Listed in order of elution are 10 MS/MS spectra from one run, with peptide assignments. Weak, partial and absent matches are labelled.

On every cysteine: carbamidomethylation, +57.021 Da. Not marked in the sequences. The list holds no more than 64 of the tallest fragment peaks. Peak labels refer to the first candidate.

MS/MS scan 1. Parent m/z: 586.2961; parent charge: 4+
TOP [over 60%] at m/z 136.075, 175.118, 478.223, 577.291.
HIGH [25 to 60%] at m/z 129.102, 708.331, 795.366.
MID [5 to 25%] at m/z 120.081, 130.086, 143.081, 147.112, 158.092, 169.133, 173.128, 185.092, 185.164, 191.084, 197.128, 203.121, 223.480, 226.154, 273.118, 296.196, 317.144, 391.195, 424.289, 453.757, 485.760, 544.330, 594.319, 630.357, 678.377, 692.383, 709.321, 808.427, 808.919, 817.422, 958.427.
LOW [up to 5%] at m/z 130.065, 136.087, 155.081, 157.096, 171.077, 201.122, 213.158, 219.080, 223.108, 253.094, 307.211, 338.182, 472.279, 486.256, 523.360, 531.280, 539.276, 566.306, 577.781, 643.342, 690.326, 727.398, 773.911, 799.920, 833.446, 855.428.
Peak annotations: 175.118 (y1), 391.195 (y3), 478.223 (y4), 577.291 (y5), 708.331 (y6), 795.366 (y7), 958.427 (y8), 577.781 (y10^2), 226.154 (b2), 424.289 (b4), 523.360 (b5), 594.319 (b11^2), 692.383 (b13^2), 773.911 (b14^2), 817.422 (b15^2), 158.092 (y1-NH3), 273.118 (y2-NH3), 690.326 (y6-H2O), 307.211 (b3-H2O), 808.427 (b15-H2O^2), 808.919 (b15-NH3^2), 155.081 (internal-GP), 169.133 (internal-PV-CO), 191.084 (internal-SM-CO), 197.128 (internal-PV), 219.080 (internal-SM), 253.094 (internal-HD), 296.196 (internal-PVV), 120.081 (imm F), 136.075 (imm Y)
Proposed sequence: KPVVVFHAHDGPVYSMVSTDR selected as M+1
ID confidence: almost certain

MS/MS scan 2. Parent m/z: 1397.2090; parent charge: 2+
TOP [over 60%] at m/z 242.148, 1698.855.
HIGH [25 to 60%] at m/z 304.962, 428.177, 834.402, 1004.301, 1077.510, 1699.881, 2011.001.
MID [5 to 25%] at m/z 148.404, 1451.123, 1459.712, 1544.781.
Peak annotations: 834.402 (y9), 1077.510 (y12), 1544.781 (y17), 1698.855 (y19), 2011.001 (y22), 242.148 (b2)
Proposed sequence: IQIPDSQPQSPGPLGSLSGVGSSGGLSNR selected as M+1
ID confidence: about even

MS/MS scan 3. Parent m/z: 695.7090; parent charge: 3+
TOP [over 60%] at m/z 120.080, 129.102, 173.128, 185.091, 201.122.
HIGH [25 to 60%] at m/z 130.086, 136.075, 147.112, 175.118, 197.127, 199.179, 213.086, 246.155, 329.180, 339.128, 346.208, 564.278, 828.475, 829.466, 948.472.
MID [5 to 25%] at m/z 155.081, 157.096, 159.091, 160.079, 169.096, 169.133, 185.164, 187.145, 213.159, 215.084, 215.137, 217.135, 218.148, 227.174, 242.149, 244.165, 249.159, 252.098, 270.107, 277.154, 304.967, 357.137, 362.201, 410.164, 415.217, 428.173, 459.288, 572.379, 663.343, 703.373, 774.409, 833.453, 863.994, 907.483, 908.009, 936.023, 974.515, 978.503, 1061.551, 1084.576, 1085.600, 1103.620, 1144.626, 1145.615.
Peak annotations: 147.112 (y1), 218.148 (y2), 346.208 (y4), 459.288 (y5), 572.379 (y6), 828.475 (y16^2), 863.994 (y17^2), 936.023 (y19^2), 213.086 (b2), 270.107 (b3), 357.137 (b4), 428.173 (b5), 129.102 (y1-H2O), 130.086 (y1-NH3), 201.122 (y2-NH3), 329.180 (y4-NH3), 252.098 (b3-H2O), 339.128 (b4-H2O), 410.164 (b5-H2O), 185.091 (a2), 155.081 (internal-PG), 169.096 (internal-AP), 169.133 (internal-VP-CO), 185.164 (internal-VI-CO), 197.127 (internal-VP), 199.179 (internal-II-CO), 213.159 (internal-VI), 227.174 (internal-II), 242.149 (internal-IGA), 136.075 (imm Y)
Proposed sequence: DPGSAPSLGDRVPYVIIGAAK selected as M+2
ID confidence: highly likely

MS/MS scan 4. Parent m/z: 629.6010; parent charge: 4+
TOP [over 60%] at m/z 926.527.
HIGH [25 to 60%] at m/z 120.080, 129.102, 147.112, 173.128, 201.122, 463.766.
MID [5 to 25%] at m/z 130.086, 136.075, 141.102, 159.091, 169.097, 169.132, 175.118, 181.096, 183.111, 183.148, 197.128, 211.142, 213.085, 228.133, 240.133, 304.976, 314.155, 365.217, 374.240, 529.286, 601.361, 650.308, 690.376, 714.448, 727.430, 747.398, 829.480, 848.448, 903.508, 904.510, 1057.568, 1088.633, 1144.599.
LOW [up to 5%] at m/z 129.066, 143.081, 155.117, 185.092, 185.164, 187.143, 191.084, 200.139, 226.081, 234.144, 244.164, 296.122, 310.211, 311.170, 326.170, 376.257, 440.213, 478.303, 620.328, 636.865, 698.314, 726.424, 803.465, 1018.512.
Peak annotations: 147.112 (y1), 365.217 (y3), 183.111 (y3^2), 478.303 (y4), 690.376 (y6), 747.398 (y7), 848.448 (y8), 129.066 (b2), 129.102 (y1-H2O), 130.086 (y1-NH3), 200.139 (y2-H2O), 201.122 (y2-NH3), 904.510 (b19-NH3^2), 310.211 (internal-PLV), 311.170 (internal-PVN), 326.170 (internal-PDI), 120.080 (imm F)
Proposed sequence: GAPLVKPLPVNPTDPAVTGPDIFAK selected as M+1
ID confidence: highly likely

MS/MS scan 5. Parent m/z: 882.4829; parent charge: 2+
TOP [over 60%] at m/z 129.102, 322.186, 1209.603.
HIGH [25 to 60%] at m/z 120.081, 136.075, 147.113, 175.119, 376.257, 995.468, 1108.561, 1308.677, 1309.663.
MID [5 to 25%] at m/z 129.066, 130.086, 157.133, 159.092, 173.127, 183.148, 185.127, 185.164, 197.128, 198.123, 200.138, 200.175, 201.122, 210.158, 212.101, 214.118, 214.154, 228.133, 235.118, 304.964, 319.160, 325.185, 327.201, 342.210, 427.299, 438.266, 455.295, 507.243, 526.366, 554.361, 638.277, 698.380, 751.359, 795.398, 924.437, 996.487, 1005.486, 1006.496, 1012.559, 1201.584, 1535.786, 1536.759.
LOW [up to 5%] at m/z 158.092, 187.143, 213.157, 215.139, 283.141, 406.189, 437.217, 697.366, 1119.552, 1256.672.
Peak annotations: 175.119 (y1), 322.186 (y2), 437.217 (y3), 795.398 (y7), 924.437 (y8), 995.468 (y9), 1108.561 (y10), 1209.603 (y11), 1308.677 (y12), 1535.786 (y14), 342.210 (b3), 455.295 (b4), 554.361 (b5), 158.092 (y1-NH3), 210.158 (b2-H2O), 325.185 (b3-NH3), 438.266 (b4-NH3), 200.175 (a2), 427.299 (a4), 526.366 (a5), 157.133 (internal-LA-CO), 173.127 (internal-VT-CO), 185.127 (internal-LA), 185.164 (internal-IV-CO), 187.143 (internal-TL-CO), 197.128 (internal-TL-H2O), 200.138 (internal-NI-CO), 201.122 (internal-VT), 213.157 (internal-IV), 214.118 (internal-VN), 215.139 (internal-TL), 228.133 (internal-NI), 327.201 (internal-VNI), 120.081 (imm F)
Proposed sequence: KVNIVTLAETGSLDFR selected as M+1
ID confidence: almost certain

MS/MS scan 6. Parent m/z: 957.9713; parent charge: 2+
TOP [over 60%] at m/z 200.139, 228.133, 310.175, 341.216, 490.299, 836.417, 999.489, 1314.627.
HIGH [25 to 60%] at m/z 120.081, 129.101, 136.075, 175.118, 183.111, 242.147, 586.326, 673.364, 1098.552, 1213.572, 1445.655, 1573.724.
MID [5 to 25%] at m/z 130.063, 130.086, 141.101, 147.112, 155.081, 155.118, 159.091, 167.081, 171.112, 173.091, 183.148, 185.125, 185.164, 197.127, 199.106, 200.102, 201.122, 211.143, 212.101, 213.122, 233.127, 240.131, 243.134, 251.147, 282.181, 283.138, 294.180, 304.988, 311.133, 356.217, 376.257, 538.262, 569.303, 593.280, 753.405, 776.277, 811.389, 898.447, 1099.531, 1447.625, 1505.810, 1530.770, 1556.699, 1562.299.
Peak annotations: 175.118 (y1), 586.326 (y5), 673.364 (y6), 836.417 (y7), 999.489 (y8), 1098.552 (y9), 1213.572 (y10), 1314.627 (y11), 1445.655 (y12), 1573.724 (y13), 228.133 (b2), 341.216 (b3), 569.303 (y5-NH3), 1556.699 (y13-NH3), 200.139 (a2), 171.112 (internal-PT-CO), 199.106 (internal-PT), 242.147 (internal-LQ), 136.075 (imm Y)
Proposed sequence: NLLQMTDVYYSPTNVR selected as M+1
ID confidence: almost certain

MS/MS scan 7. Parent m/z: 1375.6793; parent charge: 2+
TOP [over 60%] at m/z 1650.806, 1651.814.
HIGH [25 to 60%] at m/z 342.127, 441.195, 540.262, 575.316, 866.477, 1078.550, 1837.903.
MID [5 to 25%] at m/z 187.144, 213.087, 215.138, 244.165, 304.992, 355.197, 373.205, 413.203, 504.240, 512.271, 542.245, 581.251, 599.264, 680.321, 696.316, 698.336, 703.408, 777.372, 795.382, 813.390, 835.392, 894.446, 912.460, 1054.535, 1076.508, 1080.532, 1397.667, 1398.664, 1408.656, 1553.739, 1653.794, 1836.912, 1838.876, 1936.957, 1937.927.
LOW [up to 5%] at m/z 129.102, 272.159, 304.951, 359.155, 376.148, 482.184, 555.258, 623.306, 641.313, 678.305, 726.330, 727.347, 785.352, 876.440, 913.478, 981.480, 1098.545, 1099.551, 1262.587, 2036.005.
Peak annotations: 244.165 (y2), 575.316 (y5), 703.408 (y6), 866.477 (y7), 1078.550 (y9), 1397.667 (y12), 1553.739 (y14), 777.372 (y14^2), 1650.806 (y15), 215.138 (b2), 272.159 (b3), 373.205 (b4), 813.390 (b8), 912.460 (b9), 1098.545 (b10), 129.102 (y1-H2O), 355.197 (b4-H2O), 696.316 (b7-H2O), 795.382 (b8-H2O), 894.446 (b9-H2O), 1080.532 (b10-H2O), 187.144 (a2), 213.087 (internal-PD), 342.127 (internal-PDE), 376.148 (internal-PDY), 441.195 (internal-PDEV), 504.240 (internal-PDYK), 540.262 (internal-PDEVV), 1099.551 (b10 13C), 1398.664 (y12 13C), 1651.814 (y15 13C)
Proposed sequence: TLGTPDEVVWPGVTSMPDYKPSFPK selected as M+2
ID confidence: almost certain

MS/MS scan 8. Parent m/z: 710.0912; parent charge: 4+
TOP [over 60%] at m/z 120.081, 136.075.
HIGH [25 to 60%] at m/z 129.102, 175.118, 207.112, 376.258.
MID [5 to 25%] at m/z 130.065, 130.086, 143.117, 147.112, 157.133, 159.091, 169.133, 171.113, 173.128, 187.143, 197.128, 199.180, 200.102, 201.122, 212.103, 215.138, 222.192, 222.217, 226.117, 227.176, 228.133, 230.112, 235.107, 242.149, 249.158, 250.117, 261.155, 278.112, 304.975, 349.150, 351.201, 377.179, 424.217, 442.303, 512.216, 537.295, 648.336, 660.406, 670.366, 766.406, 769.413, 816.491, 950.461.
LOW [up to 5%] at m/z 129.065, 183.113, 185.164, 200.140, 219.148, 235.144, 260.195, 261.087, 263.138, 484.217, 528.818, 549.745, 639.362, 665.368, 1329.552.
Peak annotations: 147.112 (y1), 261.155 (y2), 424.217 (y3), 537.295 (y4), 766.406 (y6), 235.107 (b2), 349.150 (b3), 512.216 (b4), 129.102 (y1-H2O), 130.086 (y1-NH3), 648.336 (y5-NH3), 207.112 (a2), 484.217 (a4), 143.117 (internal-VA-CO), 171.113 (internal-VA), 187.143 (internal-TL-CO), 197.128 (internal-TL-H2O), 200.102 (internal-AQ), 212.103 (internal-QT-H2O), 215.138 (internal-TL), 230.112 (internal-QT), 235.144 (internal-YV-CO), 242.149 (internal-QI), 250.117 (internal-YN-CO), 263.138 (internal-YV), 278.112 (internal-YN), 377.179 (internal-NYV), 120.081 (imm F), 136.075 (imm Y)
Proposed sequence: AYNYVAQEVDGYHAFQTLTQIYNK selected as M+1
ID confidence: highly likely

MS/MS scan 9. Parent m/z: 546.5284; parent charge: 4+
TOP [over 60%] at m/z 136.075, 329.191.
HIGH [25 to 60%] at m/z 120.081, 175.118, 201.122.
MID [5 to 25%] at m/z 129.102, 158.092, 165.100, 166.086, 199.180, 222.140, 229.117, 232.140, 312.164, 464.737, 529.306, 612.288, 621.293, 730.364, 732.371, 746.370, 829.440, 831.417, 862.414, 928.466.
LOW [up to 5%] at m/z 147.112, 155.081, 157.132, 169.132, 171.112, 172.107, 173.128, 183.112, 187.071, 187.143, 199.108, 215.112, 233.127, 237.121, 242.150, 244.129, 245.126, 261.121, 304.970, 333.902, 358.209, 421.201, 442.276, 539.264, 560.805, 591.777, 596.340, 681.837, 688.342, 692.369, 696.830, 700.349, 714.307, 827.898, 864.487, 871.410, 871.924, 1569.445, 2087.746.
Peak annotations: 175.118 (y1), 232.140 (y2), 329.191 (y3), 165.100 (y3^2), 442.276 (y4), 529.306 (y5), 692.369 (y6), 621.293 (y11^2), 229.117 (b2), 829.440 (b7), 696.830 (b12^2), 746.370 (b13^2), 827.898 (b14^2), 871.410 (b15^2), 158.092 (y1-NH3), 215.112 (y2-NH3), 312.164 (y3-NH3), 612.288 (y11-H2O^2), 862.414 (b15-H2O^2), 201.122 (a2), 155.081 (internal-PG), 244.129 (internal-DK), 245.126 (internal-PF), 358.209 (internal-PFL), 120.081 (imm F), 136.075 (imm Y)
Proposed sequence: DLDKPFLLPVESVYSIPGR, carrying a calcium ion in place of two protons (+37.947 Da) at an undetermined site
ID confidence: highly likely

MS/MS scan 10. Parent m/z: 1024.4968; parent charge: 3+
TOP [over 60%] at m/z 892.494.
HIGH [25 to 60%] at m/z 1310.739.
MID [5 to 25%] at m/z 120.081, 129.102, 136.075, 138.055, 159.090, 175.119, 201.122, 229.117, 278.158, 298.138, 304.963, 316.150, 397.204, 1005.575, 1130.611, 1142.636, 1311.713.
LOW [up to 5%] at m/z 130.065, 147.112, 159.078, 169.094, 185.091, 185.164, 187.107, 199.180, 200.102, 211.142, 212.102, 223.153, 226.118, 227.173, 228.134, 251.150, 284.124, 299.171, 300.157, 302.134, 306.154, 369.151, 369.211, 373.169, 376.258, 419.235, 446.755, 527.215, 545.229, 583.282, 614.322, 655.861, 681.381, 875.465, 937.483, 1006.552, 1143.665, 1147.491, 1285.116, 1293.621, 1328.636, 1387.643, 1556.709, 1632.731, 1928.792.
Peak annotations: 175.119 (y1), 583.282 (y5), 892.494 (y8), 446.755 (y8^2), 1005.575 (y9), 1142.636 (y10), 1310.739 (y12), 655.861 (y12^2), 937.483 (y16^2), 1328.636 (y22^2), 229.117 (b2), 316.150 (b3), 614.322 (b6), 875.465 (y8-NH3), 298.138 (b3-H2O), 397.204 (b4-H2O), 201.122 (a2), 169.094 (internal-PA), 187.107 (internal-SV), 200.102 (internal-AQ), 211.142 (internal-LP), 223.153 (internal-HL-CO), 251.150 (internal-HL), 284.124 (internal-DSV-H2O), 299.171 (internal-VAQ), 302.134 (internal-DSV), 306.154 (internal-PAH), 373.169 (internal-DSVA), 419.235 (internal-PAHL), 120.081 (imm F), 159.090 (imm W)
Proposed sequence: LDSVAQWMEHFETWPAHLPIVAHAER selected as M+1
ID confidence: highly likely

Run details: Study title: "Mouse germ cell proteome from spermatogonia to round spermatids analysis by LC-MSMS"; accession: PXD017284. Sample from Mus musculus. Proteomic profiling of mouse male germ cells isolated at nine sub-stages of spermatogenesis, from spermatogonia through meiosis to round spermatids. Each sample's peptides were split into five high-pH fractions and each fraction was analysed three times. For digestion, trypsin was used. Tandem mass spectra were obtained on Q Exactive HF by means of HCD fragmentation.